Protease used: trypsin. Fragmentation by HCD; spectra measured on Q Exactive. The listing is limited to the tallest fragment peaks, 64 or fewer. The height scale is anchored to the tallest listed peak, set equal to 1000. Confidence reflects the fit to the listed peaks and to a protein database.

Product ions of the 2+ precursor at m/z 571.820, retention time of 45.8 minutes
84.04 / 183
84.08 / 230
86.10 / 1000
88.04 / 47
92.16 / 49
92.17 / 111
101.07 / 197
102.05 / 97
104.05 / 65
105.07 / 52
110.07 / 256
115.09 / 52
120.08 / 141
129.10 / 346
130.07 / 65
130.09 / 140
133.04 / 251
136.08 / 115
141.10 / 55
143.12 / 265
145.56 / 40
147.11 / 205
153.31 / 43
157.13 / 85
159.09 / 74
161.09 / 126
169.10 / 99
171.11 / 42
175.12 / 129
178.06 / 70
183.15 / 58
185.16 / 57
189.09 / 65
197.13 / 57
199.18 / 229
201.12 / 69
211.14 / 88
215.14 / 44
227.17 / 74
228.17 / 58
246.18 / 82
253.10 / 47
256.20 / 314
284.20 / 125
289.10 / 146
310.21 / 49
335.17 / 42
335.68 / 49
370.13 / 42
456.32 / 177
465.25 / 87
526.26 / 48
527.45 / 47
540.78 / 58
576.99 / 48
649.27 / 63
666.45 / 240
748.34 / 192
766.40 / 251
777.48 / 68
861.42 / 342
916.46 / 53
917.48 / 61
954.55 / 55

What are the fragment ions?
147.11 [y1 +K], 246.18 [y2 +V], 456.32 [y4 +PI], 666.45 [y6 +PI], 954.55 [y8 +C[+57.0215]Q], 189.09 [b2 +TS], 129.10 [y1-18], 130.09 [y1-17], 228.17 [y2-18], 161.09 [a2], 310.21 [int(PIV)], 84.04 [Q-17 immonium], 84.08 [K-17 immonium], 86.10 [L/I immonium], 101.07 [Q immonium], 133.04 [C(cam) immonium]

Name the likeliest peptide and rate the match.
TSC[+57.0215]QPIPIVK
Confidence in the match: secure, 99%

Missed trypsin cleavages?
Zero missed sites.

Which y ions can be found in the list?
y1, y2, y4, y6 and y8.